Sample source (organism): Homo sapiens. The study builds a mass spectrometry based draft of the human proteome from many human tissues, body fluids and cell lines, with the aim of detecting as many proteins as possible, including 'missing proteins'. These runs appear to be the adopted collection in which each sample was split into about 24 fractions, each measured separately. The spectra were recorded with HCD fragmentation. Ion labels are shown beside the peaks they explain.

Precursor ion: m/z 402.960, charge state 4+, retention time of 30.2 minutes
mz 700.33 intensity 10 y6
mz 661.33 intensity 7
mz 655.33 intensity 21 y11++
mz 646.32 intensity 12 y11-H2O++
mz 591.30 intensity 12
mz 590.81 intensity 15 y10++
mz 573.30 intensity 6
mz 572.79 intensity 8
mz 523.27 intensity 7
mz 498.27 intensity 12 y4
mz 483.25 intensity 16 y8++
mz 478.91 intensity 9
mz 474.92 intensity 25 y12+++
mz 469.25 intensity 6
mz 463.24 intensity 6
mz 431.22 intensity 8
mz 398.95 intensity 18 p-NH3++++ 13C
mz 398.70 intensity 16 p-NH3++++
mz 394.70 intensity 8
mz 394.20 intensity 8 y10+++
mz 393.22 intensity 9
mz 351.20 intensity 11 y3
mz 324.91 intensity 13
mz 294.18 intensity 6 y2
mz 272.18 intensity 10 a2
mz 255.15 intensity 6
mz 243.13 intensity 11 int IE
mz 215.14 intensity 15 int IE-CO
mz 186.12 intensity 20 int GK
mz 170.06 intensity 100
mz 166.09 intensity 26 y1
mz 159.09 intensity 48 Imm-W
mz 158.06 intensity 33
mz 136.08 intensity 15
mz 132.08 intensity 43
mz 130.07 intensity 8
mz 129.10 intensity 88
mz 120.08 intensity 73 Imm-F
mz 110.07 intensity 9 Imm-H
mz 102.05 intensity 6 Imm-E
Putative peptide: WIESKHKSDFGKF
Posterior probability: 99%
Backbone bonds with an ion: 9 of 12 | Organism: Homo sapiens